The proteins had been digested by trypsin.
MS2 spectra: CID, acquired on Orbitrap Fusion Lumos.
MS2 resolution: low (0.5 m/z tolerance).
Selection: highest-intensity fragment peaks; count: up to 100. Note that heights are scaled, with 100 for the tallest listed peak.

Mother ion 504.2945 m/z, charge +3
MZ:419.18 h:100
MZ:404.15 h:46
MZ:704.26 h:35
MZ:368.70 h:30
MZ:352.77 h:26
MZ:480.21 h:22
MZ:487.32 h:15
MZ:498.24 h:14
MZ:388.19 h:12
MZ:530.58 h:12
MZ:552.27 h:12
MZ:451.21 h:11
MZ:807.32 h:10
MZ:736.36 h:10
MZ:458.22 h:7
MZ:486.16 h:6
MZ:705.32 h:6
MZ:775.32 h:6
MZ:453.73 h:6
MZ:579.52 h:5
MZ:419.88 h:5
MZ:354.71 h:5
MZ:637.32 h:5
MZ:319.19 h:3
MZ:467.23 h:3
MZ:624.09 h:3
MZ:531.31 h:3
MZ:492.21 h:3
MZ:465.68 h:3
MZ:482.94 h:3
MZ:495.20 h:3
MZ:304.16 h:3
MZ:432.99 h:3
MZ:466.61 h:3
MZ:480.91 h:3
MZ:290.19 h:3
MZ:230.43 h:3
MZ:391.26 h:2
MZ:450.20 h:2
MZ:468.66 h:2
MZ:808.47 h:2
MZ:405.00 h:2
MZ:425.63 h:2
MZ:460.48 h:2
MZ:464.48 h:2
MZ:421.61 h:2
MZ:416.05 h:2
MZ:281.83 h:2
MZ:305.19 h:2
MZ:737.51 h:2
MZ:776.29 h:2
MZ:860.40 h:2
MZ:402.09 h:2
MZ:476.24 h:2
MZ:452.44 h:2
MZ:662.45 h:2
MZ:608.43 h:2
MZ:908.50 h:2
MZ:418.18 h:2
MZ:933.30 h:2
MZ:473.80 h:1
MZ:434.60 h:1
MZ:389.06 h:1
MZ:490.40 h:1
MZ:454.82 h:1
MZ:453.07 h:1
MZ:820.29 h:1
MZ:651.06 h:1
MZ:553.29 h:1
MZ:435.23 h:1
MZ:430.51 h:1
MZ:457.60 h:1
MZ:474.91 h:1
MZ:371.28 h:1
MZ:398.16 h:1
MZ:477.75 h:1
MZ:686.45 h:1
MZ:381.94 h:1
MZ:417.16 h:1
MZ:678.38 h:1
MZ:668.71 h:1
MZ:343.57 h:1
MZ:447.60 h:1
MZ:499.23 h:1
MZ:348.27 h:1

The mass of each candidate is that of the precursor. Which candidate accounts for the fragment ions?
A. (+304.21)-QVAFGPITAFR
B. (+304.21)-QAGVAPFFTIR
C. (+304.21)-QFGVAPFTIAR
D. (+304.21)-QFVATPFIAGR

C
Matched b and y ion counts: 8 for A, 3 for B, 12 for C and 5 for D.

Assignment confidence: near certain
Annotated peaks:
y5++: 304.16
y6: 704.26
y6++: 352.77
y7: 775.32
y7++: 388.19
b3: 637.32
b4: 736.36
b4++: 368.70
b5: 807.32
b5++: 404.15
a2: 552.27
precursor-H2O+++: 498.24
y6 13C: 705.32
b4 13C: 737.51
y7 13C: 776.29
b5 13C: 808.47